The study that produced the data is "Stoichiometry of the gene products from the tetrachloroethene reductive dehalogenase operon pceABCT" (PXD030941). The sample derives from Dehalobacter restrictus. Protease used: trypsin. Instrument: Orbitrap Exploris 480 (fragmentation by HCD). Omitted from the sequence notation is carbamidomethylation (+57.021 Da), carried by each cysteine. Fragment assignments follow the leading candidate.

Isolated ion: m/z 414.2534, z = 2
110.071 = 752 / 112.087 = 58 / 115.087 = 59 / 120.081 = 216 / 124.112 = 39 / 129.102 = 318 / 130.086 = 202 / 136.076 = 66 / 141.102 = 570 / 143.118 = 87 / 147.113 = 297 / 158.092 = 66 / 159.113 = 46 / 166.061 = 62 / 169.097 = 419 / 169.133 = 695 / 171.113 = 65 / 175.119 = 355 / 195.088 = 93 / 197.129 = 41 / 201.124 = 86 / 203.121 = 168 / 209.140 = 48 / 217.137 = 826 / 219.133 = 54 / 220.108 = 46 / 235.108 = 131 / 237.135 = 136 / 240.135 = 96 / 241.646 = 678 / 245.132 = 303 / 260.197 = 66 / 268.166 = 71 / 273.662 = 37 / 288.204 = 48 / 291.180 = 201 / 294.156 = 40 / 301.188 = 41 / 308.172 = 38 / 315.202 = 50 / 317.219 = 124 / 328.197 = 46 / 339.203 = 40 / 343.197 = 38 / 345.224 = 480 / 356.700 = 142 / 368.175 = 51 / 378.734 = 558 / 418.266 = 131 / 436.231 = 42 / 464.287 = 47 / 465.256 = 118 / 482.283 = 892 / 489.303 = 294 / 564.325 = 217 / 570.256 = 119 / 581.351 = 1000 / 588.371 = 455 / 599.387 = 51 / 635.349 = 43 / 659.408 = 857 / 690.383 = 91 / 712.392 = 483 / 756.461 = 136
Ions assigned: y1+ 147.113; y2+ 260.197; y3+ 317.219; y4+ 418.266; y5+ 489.303; y6+ 588.371; y7+ 659.408; y8+ 756.461; y8++ 378.734; b2+ 169.097; b3+ 240.135; b4+ 339.203; y1-H2O+ 129.102; y1-NH3+ 130.086; y4-NH3++ 201.124; a2+ 141.102; internal PAV 268.166; internal AVAT 343.197
Possible peptides:
1. APAVATGLK (0.60)
2. APAVATGIK (0.35)
Neutral mass: 826.492 Da